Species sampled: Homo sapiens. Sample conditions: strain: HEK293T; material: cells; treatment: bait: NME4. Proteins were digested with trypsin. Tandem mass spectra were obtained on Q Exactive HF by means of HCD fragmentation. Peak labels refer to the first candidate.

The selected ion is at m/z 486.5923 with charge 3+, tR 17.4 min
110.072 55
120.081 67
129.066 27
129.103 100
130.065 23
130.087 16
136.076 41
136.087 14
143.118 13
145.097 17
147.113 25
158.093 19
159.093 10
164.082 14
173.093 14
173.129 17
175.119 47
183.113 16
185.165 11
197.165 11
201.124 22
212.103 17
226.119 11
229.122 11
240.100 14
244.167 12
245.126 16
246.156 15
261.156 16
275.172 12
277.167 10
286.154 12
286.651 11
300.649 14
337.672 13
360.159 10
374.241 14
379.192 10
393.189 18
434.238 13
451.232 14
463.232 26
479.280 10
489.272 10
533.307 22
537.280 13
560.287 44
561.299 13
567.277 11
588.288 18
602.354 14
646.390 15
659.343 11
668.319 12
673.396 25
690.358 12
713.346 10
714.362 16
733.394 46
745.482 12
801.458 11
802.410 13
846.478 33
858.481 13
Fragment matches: 175.119 y1 +R, 673.396 y6, 801.458 y7 +Q, 858.481 y8 +G, 164.082 b1 +[+26.0157]-H, 277.167 b2 +L, 463.232 b4 +AD, 300.649 b5 2+ +H, 393.189 b7 2+ +GQ, 158.093 y1-NH3, 286.154 y2-NH3, 489.272 y9-H2O 2+, 136.087 a1, 110.072 imm(H)
Top candidate: [+26.0157]-HLADHGQLSGIQR
Certainty: 85%
Other possibilities: another sequence or form [15%]
Calculated mass: 1456.7535 Da | Precursor error: +1.1 ppm | Intensity explained: 23% | Backbone bonds with an ion: 7 of 12 | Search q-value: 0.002 | Precursor neutral mass: 1456.755 Da